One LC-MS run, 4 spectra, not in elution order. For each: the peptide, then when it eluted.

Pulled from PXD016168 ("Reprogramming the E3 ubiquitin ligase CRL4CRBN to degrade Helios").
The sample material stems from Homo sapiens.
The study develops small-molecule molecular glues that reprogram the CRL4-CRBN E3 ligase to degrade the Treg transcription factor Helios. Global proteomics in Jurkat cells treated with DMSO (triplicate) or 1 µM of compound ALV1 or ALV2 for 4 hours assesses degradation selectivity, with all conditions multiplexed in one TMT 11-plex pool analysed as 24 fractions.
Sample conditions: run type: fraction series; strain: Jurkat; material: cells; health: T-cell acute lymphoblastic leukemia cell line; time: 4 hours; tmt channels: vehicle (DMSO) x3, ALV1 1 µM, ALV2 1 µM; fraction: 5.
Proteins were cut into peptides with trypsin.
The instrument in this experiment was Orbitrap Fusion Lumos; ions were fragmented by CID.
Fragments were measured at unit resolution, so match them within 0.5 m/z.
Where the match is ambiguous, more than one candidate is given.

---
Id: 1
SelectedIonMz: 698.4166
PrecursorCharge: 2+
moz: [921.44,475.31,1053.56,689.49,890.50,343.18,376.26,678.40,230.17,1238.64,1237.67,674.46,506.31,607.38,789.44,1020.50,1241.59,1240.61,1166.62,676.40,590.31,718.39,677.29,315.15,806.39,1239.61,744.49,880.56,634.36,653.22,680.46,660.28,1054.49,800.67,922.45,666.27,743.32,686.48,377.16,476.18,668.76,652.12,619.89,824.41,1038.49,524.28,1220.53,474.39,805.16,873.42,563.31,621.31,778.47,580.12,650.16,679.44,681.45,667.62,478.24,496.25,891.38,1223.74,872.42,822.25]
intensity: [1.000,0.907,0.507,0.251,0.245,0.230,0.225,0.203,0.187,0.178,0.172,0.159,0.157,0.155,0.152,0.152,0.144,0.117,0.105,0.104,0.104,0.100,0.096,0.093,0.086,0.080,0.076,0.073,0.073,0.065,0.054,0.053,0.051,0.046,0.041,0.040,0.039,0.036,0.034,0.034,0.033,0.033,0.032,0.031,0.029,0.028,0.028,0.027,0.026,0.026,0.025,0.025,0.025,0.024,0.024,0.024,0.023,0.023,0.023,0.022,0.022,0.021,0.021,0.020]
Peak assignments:
  376.26 y1
  475.31 y2
  590.31 y3
  718.39 y4
  789.44 y5
  890.50 y6
  1053.56 y7
  343.18 b1
  506.31 b2
  607.38 b3
  678.40 b4
  806.39 b5
  921.44 b6
  1020.50 b7
  872.42 y6-18
  873.42 y6-17
  660.28 b4-18
  315.15 a1
  478.24 a2
  778.47 a5
  689.49 precursor-18^2+
  377.16 y1 13C
  476.18 y2 13C
  679.44 b4 13C
  891.38 y6 13C
  922.45 b6 13C
  1054.49 y7 13C
Proposed peptide: (tmt)-IYTAQDVK(tmt)
Estimated confidence: very high, 99%
Recorded at 53.4 min

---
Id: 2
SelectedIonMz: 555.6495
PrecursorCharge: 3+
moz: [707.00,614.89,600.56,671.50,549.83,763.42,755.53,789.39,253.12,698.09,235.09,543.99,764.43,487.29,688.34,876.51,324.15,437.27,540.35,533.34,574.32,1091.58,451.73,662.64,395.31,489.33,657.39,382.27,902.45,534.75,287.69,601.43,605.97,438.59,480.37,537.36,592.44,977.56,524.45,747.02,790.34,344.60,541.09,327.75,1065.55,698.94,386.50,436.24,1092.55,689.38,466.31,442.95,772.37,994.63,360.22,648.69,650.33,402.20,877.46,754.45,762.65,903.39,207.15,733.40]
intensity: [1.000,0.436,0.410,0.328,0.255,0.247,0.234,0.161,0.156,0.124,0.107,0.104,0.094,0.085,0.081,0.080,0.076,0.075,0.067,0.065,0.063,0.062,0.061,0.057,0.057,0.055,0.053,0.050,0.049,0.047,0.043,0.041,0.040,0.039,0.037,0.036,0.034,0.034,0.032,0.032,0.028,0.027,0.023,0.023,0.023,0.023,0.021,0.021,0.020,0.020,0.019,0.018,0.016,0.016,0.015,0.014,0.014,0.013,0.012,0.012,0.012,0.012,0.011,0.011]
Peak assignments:
  253.12 y2
  324.15 y3
  437.27 y4
  574.32 y5
  287.69 y5^2+
  688.34 y6
  344.60 y6^2+
  789.39 y7
  395.31 y7^2+
  902.45 y8
  451.73 y8^2+
  1065.55 y9
  533.34 y9^2+
  487.29 b3
  600.56 b4
  763.42 b5
  876.51 b6
  977.56 b7
  489.33 b7^2+
  1091.58 b8
  614.89 b9^2+
  671.50 b10^2+
  707.00 b11^2+
  755.53 b12^2+
  235.09 y2-18
  480.37 b7-18^2+
  537.36 b8-18^2+
  698.09 b11-18^2+
  549.83 precursor-18^3+
  601.43 b4 13C
  689.38 y6 13C
  764.43 b5 13C
  790.34 y7 13C
  877.46 b6 13C
  903.39 y8 13C
  1092.55 b8 13C
Proposed peptide: (tmt)-SGLIYLTNHIAPH
Estimated confidence: very high, 99%
Recorded at 108.2 min

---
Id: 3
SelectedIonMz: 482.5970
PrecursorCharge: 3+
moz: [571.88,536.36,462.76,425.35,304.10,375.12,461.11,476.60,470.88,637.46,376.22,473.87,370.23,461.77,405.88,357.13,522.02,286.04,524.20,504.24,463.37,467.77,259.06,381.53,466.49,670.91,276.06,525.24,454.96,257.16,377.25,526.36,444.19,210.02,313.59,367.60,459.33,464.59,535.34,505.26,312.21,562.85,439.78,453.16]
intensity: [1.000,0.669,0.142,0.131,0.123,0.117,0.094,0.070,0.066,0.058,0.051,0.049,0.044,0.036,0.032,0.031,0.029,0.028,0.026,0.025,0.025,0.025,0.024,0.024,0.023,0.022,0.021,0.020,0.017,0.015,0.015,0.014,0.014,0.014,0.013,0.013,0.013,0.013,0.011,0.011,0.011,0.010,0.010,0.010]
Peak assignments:
  370.23 y4^2+
  405.88 y5^2+
  462.76 y6^2+
  536.36 y7^2+
  571.88 y8^2+
  637.46 y9^2+
  425.35 y9^3+
  304.10 b3
  375.12 b4
  522.02 b5
  286.04 b3-18
  357.13 b4-18
  276.06 a3
Proposed peptide: DGMAFNALIHK(tmt)
Estimated confidence: very high, 99%
Recorded at 93.8 min

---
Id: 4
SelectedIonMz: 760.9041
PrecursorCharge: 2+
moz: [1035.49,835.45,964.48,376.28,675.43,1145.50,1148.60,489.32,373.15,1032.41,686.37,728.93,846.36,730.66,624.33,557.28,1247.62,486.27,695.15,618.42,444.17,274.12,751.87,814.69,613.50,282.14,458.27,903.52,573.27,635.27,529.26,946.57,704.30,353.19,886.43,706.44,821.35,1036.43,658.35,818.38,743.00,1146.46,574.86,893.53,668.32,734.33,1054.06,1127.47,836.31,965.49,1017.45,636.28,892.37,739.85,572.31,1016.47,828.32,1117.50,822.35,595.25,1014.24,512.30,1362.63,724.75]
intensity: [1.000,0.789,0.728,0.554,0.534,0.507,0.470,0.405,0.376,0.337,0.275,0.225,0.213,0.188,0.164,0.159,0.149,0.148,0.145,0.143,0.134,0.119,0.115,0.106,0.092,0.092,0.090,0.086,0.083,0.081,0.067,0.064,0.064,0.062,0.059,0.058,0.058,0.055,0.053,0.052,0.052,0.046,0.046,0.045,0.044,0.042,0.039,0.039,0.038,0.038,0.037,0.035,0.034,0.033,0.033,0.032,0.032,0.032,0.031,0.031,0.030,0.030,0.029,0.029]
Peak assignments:
  376.28 y1
  489.32 y2
  618.42 y3
  675.43 y4
  835.45 y5
  964.48 y6
  1035.49 y7
  1148.60 y8
  574.86 y8^2+
  1247.62 y9
  624.33 y9^2+
  704.30 y10^2+
  274.12 b2
  373.15 b3
  486.27 b4
  557.28 b5
  686.37 b6
  846.36 b7
  903.52 b8
  1032.41 b9
  1145.50 b10
  946.57 y6-18
  1017.45 y7-18
  668.32 b6-18
  828.32 b7-18
  1127.47 b10-18
  458.27 a4
  529.26 a5
  1117.50 a10
  751.87 precursor-18^2+
  836.31 y5 13C
  965.49 y6 13C
  1036.43 y7 13C
  1146.46 b10 13C
Proposed peptide: LC(cam)VIAEC(cam)GELK(tmt)
Estimated confidence: very high, 99%
Recorded at 74.8 min